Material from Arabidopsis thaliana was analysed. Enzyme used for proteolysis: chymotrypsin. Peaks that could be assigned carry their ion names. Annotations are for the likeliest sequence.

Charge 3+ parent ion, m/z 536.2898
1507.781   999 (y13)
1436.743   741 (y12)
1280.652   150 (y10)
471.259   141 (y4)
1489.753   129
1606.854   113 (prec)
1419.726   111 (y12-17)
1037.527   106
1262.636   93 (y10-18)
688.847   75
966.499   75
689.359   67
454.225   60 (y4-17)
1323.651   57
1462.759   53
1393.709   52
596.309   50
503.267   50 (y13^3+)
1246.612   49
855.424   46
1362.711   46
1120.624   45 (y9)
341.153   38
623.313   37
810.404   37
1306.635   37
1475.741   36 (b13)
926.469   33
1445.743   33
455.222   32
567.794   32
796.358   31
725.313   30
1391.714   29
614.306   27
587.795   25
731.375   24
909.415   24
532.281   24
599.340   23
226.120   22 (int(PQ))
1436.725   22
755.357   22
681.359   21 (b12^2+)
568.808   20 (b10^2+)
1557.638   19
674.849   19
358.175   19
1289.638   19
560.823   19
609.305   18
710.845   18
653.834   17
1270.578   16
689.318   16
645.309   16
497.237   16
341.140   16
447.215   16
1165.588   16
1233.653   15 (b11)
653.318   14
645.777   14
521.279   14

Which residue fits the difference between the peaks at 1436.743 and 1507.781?
The match is alanine (A): gap 71.038, residue mass 71.037.

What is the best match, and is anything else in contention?
VAGVC[Carbamidomethyl]HRDLKPQNL 99%